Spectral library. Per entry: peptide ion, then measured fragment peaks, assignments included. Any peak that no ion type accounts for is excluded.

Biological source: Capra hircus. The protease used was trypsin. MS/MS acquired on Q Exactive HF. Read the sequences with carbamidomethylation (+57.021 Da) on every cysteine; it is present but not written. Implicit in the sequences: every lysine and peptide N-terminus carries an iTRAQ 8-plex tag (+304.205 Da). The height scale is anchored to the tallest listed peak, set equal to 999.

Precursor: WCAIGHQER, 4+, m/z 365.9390
110.071	306	Imm-H
133.043	223	Imm-C(cam)
158.093	64	y1-NH3
159.092	999	Imm-W
167.093	81	int. GH-CO
175.119	207	y1
195.088	163	int. GH
204.080	342	int. CA-CO
232.075	149	int. CA
285.143	146	y4++
304.161	64	y2
313.654	123	y5++
323.146	64	int. GHQ
415.192	59	y3-NH3
432.220	193	y3
569.279	86	y4
609.276	47	y5-NH3
626.300	456	y5
739.386	134	y6
810.424	65	y7
P(correct): 99%

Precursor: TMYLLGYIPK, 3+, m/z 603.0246
136.076	999	Imm-Y
221.092	66	int. GY
274.688	269	y2++
305.210	103	intact tag
406.258	132	b1
451.314	415	y1
537.298	329	b2
548.368	770	y2
672.371	124	a3
700.362	591	b3
785.452	87	a4
813.441	506	b4
926.535	106	b5
983.552	344	b6
P(correct): 99%

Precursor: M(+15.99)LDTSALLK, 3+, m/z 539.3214
305.208	416	intact tag
451.314	999	y1
452.244	665	b1
564.400	436	y2
680.349	168	b3
850.422	256	b5-H2O
868.432	166	b5
939.467	198	b6
P(correct): 99%

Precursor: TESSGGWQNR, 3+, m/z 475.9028
102.055	384	Imm-E
112.086	307	Imm-R-NH3
158.093	315	y1-NH3
159.091	494	Imm-W
175.119	999	y1
289.164	182	y2
406.255	199	b1
417.219	385	y3
535.300	227	b2
604.323	177	b3-H2O
660.326	197	y5
717.337	363	y6
P(correct): 99%

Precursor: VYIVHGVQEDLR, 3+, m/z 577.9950
110.071	999	Imm-H
136.076	186	Imm-Y
175.119	176	y1
288.203	377	y2
404.277	366	b1
567.342	344	b2
680.426	157	b3
816.420	190	y7
P(correct): 95%

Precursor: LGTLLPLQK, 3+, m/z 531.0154
101.071	104	Imm-Q
183.149	467	int. LP-CO
211.144	147	int. LP
305.209	295	intact tag
390.301	135	a1
395.258	105	y4++
418.294	999	b1
451.315	406	y1
475.316	212	b2
548.367	134	a3
558.353	432	b3-H2O
561.361	88	y2-H2O
562.347	239	y2-NH3
576.362	679	b3
579.376	227	y2
661.449	152	a4
671.436	162	b4-H2O
689.447	563	b4
692.460	164	y3
789.504	167	y4
802.536	149	b5
P(correct): 99%